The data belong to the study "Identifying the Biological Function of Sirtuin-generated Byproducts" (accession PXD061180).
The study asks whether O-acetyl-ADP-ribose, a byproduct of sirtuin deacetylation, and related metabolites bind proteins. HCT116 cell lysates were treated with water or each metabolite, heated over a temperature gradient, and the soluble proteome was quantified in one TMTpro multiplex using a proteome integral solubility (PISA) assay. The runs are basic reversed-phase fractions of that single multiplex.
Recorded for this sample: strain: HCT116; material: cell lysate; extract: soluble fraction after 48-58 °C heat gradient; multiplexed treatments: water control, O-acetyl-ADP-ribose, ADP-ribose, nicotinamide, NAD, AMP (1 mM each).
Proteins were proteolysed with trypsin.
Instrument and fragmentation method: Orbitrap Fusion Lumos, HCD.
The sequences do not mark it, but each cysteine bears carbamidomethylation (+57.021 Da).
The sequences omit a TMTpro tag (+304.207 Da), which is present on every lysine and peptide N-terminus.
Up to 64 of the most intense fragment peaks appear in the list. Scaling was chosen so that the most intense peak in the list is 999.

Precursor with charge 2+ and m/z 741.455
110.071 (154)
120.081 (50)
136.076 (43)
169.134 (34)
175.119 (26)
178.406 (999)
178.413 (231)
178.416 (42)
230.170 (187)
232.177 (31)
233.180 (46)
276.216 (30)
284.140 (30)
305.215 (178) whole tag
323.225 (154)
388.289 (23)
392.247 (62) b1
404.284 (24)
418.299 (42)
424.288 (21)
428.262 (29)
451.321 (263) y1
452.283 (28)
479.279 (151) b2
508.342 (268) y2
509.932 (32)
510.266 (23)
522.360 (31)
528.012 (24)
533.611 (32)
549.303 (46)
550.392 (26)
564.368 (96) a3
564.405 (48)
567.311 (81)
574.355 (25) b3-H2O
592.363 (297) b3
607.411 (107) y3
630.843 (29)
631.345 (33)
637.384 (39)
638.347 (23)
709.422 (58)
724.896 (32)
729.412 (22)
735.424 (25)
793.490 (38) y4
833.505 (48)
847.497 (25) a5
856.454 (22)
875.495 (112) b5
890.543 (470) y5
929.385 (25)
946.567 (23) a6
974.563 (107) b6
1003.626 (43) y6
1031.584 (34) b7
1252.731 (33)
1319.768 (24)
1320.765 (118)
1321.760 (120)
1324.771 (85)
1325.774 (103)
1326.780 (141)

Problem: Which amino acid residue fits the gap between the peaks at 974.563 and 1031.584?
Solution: Peak-to-peak difference 57.021; matches glycine (G), residue mass 57.021.

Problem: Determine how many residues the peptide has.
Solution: The peptide is 8 residues long.

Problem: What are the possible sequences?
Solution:
* SSLPWVGK: 99%